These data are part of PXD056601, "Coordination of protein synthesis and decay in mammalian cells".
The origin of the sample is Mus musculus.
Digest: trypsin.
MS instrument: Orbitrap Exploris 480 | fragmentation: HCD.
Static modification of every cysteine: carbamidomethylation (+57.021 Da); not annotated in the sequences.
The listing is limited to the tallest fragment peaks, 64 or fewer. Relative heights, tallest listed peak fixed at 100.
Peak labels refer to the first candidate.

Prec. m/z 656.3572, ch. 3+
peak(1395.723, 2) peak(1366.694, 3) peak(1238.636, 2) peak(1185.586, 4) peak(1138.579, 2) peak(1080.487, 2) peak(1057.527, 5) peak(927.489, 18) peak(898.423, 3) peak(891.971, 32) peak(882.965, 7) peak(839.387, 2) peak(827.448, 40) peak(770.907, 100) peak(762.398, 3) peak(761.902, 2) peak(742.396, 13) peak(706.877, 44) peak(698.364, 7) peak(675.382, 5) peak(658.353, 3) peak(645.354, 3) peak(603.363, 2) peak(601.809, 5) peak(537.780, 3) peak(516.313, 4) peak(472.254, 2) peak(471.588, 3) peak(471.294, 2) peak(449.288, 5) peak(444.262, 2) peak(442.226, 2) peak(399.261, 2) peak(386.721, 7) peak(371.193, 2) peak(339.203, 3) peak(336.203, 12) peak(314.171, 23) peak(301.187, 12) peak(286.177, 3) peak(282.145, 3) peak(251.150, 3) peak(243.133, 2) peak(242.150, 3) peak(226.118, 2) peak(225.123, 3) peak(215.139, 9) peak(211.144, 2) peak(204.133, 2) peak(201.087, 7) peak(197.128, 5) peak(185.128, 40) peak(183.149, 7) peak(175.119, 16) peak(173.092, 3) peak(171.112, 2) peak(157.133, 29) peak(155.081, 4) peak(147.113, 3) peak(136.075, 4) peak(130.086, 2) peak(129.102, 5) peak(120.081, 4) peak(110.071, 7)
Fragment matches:
y1: 175.119
y4: 516.313
y5: 645.354
y9++: 537.780
y10++: 601.809
y11++: 658.353
y12++: 706.877
y13++: 742.396
y14++: 770.907
y15++: 827.448
y16++: 891.971
y17++: 927.489
b2: 185.128
b3: 314.171
y9-NH3: 1057.527
y10-NH3: 1185.586
y12-NH3: 1395.723
y12-NH3++: 698.364
y14-H2O++: 761.902
y14-NH3++: 762.398
y16-H2O++: 882.965
a2: 157.133
a3: 286.177
internal-IG: 171.112
internal-AE-CO: 173.092
internal-PI-CO: 183.149
internal-AE: 201.087
internal-PI: 211.144
internal-EI-CO: 215.139
internal-EI-H2O: 225.123
internal-GAP: 226.118
internal-IQ: 242.150
internal-EI: 243.133
internal-PIQ: 339.203
internal-AEIG: 371.193
Ranking: {"LAEIGAPIQGSREELVER": "99%"}
Calculated mass: 1966.0484 Da
Precursor error: +0.7 ppm
Intensity explained: 80%
Cleavages seen: 12 of 17
Taxon: Mus musculus
Neutral mass: 1966.050 Da
Order taken from the database: G10-E13, L15-E17